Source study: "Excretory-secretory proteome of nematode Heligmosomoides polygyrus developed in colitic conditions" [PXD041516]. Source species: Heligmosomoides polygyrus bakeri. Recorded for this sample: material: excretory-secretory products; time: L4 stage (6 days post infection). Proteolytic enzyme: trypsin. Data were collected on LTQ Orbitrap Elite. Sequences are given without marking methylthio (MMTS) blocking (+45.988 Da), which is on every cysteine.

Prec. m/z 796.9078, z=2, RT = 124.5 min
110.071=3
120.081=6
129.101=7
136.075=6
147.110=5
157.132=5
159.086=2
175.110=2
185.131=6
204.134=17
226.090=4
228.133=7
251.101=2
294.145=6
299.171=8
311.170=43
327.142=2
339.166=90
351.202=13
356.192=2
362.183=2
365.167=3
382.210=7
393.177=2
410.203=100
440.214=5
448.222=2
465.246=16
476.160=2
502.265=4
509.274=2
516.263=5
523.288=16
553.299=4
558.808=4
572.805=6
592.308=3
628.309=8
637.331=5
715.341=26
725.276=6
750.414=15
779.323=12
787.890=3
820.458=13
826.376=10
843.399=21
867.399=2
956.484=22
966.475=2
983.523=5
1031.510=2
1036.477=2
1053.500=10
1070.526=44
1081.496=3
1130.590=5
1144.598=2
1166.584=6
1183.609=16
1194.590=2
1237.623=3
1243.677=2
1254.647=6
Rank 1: (pyro)-QNIALNLQSYNFGK
ID confidence: 99%
Formula: C72H109N19O22; Theoretical neutral mass: 1591.7995 Da; Mass error: +1.0 ppm; Intensity explained: 81%; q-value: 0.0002; Protein's organism: Heligmosomoides polygyrus
Peak assignments:
110.071=3 [unassigned]
120.081=6 [immonium F]
129.101=7 [y1-H2O]
136.075=6 [immonium Y]
147.110=5 [y1]
157.132=5 [unassigned]
159.086=2 [unassigned]
175.110=2 [unassigned]
185.131=6 [unassigned]
204.134=17 [y2]
226.090=4 [unassigned]
228.133=7 [int NI]
251.101=2 [int SY]
294.145=6 [unassigned]
299.171=8 [int NIA]
311.170=43 [a3]
327.142=2 [unassigned]
339.166=90 [b3]
351.202=13 [y3]
356.192=2 [int NLQ]
362.183=2 [unassigned]
365.167=3 [unassigned]
382.210=7 [a4]
393.177=2 [b4-NH3]
410.203=100 [b4]
440.214=5 [unassigned]
448.222=2 [y4-NH3]
465.246=16 [y4]
476.160=2 [unassigned]
502.265=4 [unassigned]
509.274=2 [unassigned]
516.263=5 [unassigned]
523.288=16 [b5]
553.299=4 [unassigned]
558.808=4 [unassigned]
572.805=6 [unassigned]
592.308=3 [y10 2+]
628.309=8 [y5]
637.331=5 [b6]
715.341=26 [y6]
725.276=6 [unassigned]
750.414=15 [b7]
779.323=12 [unassigned]
787.890=3 [unassigned]
820.458=13 [unassigned]
826.376=10 [y7-NH3]
843.399=21 [y7]
867.399=2 [unassigned]
956.484=22 [y8]
966.475=2 [unassigned]
983.523=5 [unassigned]
1031.510=2 [unassigned]
1036.477=2 [unassigned]
1053.500=10 [y9-NH3]
1070.526=44 [y9]
1081.496=3 [unassigned]
1130.590=5 [unassigned]
1144.598=2 [unassigned]
1166.584=6 [y10-NH3]
1183.609=16 [y10]
1194.590=2 [unassigned]
1237.623=3 [y11-NH3]
1243.677=2 [unassigned]
1254.647=6 [y11]